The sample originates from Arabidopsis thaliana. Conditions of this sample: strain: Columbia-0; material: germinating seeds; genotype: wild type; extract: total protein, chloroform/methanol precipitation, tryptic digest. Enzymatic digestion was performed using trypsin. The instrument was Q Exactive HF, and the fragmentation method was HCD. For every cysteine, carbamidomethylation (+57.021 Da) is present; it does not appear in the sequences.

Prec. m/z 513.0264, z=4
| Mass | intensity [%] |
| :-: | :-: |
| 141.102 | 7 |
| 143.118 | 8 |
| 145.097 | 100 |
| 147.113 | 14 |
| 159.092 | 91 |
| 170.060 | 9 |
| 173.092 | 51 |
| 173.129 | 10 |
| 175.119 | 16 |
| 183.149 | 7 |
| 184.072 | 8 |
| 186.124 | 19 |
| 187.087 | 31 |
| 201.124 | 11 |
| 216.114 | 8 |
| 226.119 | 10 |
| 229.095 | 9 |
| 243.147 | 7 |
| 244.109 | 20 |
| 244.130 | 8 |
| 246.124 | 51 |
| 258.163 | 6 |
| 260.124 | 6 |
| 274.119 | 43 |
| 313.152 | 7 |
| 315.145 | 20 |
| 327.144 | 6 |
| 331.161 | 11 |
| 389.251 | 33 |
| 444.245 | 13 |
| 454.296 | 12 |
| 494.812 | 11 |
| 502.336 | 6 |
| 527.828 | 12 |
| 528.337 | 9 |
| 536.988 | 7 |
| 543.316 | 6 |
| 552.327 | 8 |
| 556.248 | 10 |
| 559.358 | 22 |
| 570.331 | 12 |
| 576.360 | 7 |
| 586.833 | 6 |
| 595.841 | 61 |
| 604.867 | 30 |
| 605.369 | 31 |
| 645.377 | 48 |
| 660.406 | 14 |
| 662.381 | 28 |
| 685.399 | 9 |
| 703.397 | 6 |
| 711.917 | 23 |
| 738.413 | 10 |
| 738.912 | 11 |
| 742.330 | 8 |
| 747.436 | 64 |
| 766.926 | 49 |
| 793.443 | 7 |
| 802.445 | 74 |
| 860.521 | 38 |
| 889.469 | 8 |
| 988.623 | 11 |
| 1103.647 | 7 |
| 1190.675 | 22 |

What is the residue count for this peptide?
Peptide length = 20 residues.

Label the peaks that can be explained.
[(147.113, "y1+"), (389.251, "y4+"), (502.336, "y5+"), (559.358, "y6+"), (660.406, "y7+"), (747.436, "y8+"), (860.521, "y9+"), (988.623, "y10+"), (494.812, "y10++"), (1103.647, "y11+"), (552.327, "y11++"), (1190.675, "y12+"), (595.841, "y12++"), (645.377, "y13++"), (738.413, "y14++"), (766.926, "y15++"), (802.445, "y16++"), (173.092, "b2+"), (260.124, "b3+"), (543.316, "y11-H2O++"), (586.833, "y12-H2O++"), (793.443, "y16-H2O++"), (556.248, "b6-H2O+"), (742.330, "b7-H2O+"), (145.097, "a2+"), (173.129, "internal-IS-CO"), (186.124, "internal-GK"), (201.124, "internal-IS"), (216.114, "internal-GW-CO"), (243.147, "internal-GGK"), (244.109, "internal-GW"), (244.130, "internal-DK"), (246.124, "internal-SW-CO"), (274.119, "internal-SW"), (313.152, "internal-SDK-H2O"), (315.145, "internal-WAG"), (331.161, "internal-SDK"), (444.245, "internal-SDKI"), (159.092, "imm(W)"), (738.912, "y14++ 13C")]

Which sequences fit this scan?
TASWAGWVSDKISTGLGGKK (prob. 99%)

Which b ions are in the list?
b2 and b3.

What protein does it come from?
Uncharacterized protein (C24_LOCUS20401, A0A5S9XZ69), residues 65 to 84 (shared; other genes: 4).

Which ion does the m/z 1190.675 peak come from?
The ion at m/z 1190.675 is y12+, corresponding to the last 12 residues (SDKISTGLGGKK), charge 1+.